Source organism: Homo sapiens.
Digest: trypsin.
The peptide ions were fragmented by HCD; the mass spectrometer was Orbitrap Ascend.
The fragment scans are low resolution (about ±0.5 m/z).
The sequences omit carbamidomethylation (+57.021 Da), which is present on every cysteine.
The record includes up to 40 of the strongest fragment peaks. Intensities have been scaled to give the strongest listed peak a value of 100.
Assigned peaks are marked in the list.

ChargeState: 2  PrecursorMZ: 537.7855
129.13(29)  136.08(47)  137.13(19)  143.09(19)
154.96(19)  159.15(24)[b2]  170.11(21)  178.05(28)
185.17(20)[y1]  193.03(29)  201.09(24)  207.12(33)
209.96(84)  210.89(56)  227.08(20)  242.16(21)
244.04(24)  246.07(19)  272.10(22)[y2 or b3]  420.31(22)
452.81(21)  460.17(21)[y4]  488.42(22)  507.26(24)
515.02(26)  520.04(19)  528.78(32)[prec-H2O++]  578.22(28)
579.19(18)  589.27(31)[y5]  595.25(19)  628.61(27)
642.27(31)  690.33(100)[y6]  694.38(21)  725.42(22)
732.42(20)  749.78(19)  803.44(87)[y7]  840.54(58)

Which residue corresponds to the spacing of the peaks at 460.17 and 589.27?
It works out to 129.10, which fits glutamate (E) (residue mass 129.04).

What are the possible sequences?
TGLLTETSSR(+10.01)
Confidence: 0.99
Alternatives: none

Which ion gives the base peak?
The m/z 690.33 peak is y6, meaning the last 6 residues (TETSSR), charge 1+.

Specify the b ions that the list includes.
b2.

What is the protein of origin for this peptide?
CAP-Gly domain-containing linker protein 1 (CLIP1, P30622), residues 333 to 342.